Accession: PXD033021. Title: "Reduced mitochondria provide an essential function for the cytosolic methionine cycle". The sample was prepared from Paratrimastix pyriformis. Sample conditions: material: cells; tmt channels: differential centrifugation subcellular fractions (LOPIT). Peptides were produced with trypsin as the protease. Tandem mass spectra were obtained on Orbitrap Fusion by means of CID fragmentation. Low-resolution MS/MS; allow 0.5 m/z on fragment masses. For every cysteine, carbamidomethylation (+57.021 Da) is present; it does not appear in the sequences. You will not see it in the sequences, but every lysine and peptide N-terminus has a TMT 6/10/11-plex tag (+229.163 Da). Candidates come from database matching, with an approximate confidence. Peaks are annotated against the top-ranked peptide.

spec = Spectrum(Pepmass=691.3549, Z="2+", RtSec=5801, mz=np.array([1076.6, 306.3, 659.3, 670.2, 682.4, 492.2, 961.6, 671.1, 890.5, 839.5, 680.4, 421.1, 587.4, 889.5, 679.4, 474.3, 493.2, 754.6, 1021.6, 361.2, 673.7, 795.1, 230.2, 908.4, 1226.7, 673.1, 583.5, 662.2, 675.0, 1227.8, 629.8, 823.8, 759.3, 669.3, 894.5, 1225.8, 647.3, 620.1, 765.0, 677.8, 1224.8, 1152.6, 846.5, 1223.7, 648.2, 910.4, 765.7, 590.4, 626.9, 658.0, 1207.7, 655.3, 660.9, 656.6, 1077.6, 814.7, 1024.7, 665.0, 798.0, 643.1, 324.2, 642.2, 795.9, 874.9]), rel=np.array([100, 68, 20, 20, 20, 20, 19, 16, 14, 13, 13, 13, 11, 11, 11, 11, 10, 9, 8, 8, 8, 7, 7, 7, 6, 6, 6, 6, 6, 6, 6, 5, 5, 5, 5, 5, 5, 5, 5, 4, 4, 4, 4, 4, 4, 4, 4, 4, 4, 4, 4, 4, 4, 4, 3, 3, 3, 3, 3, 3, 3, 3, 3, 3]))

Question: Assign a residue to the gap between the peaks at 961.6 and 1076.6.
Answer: Here the gap is 115.0, a match for aspartate (D) with its residue mass of 115.0.

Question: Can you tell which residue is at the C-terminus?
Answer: That is arginine (R).

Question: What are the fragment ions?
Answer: 306.3 (y2) | 421.1 (y3) | 908.4 (y8) | 1021.6 (y9) | 361.2 (b1) | 474.3 (b2) | 587.4 (b3) | 846.5 (b6) | 961.6 (b7) | 1076.6 (b8) | 1207.7 (b9) | 890.5 (y8-H2O) | 670.2 (b4-H2O) | 682.4 (parent-H2O++) | 1077.6 (b8 isotope)

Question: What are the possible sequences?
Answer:
1. MLLTASDDMR: 99%

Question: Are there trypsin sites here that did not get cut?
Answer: Missed cleavages: none.

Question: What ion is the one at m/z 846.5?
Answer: Peak m/z 846.5 -> b6: the first 6 residues (MLLTAS), charge 1+.

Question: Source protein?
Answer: WD repeat protein 61 (PAPYR_2648, A0ABQ8UQR9), residues 206 to 215.

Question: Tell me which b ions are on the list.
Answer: b1, b2, b3, b6, b7, b8 and b9.